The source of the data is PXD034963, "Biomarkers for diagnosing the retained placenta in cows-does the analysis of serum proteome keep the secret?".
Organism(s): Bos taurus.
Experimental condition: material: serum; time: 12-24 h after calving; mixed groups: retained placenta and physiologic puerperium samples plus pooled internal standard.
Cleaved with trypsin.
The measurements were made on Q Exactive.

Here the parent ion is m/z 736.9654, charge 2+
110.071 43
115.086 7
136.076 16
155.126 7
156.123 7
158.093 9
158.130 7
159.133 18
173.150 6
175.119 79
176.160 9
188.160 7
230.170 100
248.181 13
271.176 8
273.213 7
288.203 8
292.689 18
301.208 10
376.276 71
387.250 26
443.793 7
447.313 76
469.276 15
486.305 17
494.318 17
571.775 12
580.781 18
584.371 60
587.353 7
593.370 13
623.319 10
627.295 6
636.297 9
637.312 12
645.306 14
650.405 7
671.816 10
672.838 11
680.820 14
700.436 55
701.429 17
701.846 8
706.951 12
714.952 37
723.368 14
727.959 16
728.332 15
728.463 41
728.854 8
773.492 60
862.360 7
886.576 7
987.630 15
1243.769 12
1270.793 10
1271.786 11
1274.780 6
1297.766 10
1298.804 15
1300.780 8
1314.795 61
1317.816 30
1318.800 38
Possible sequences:
* (+229.16)-AK(+229.16)DITPTLR | 99%
PTMs: a TMT 6/10/11-plex tag on the N-terminus and a TMT 6/10/11-plex tag on K2; Chemical formula: C60[13C]8H119N15[15N]2O18; Calculated monoisotopic mass: 1471.9128 Da; Precursor mass error: +2.3 ppm; Share of listed intensity explained: 35%; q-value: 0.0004
Annotated peaks:
ion	m/z
y1-NH3	158.093
y1	175.119
intact tag	230.170
y2-NH3	271.176
a1	273.213
y2	288.203
b1	301.208
b4 2+	443.793
y4-NH3	469.276
y4	486.305
b5 2+	494.318
y5	587.353
b7 2+	593.370
y6	700.436
precursor-H2O 2+	727.959
b3	773.492
b4	886.576
b5	987.630
b8	1298.804